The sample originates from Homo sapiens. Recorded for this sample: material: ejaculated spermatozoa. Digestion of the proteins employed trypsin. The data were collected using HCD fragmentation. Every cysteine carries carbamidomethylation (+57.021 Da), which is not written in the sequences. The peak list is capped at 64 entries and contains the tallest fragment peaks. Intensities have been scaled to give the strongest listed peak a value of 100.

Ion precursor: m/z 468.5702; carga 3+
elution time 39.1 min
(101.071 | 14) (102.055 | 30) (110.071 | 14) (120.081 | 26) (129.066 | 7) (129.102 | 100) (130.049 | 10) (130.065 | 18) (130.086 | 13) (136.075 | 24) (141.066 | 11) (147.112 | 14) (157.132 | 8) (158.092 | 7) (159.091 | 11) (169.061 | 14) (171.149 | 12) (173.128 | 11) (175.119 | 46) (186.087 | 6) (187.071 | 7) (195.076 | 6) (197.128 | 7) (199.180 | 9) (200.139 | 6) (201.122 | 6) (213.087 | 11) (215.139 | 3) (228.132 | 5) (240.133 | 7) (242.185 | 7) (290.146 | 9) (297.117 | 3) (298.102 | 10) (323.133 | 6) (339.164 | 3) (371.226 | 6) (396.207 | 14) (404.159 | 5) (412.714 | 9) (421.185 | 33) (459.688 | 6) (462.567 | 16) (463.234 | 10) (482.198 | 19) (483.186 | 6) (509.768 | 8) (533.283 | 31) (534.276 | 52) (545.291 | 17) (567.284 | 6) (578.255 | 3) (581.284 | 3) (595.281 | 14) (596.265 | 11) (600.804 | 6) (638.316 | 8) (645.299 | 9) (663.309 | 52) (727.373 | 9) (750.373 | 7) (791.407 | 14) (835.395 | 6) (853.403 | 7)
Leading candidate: QGEANLKEIMDR - 0.99
Modifications: none
Calculated monoisotopic mass: 1402.6875 Da
Precursor mass error: +0.9 ppm
Matched intensity: 46%
Bond coverage: 9 of 11
From protein: Intermembrane lipid transfer protein VPS13A (VPS13A, Q96RL7)
Location: 693-704
Identified fragments:
175.119 y1
290.146 y2
421.185 y3
663.309 y5
791.407 y6
396.207 y6^2
509.768 y8^2
545.291 y9^2
638.316 y11^2
186.087 b2
404.159 y3-NH3
645.299 y5-H2O
600.804 y10-H2O^2
169.061 b2-NH3
297.117 b3-H2O
298.102 b3-NH3
482.198 b5-H2O
483.186 b5-NH3
595.281 b6-H2O
596.265 b6-NH3
853.403 b8-NH3
101.071 a1
158.092 a2
462.567 prec-H2O^3
187.071 internal GE
200.139 internal NL-CO
228.132 internal NL
242.185 internal LK
371.226 internal LKE
102.055 imm E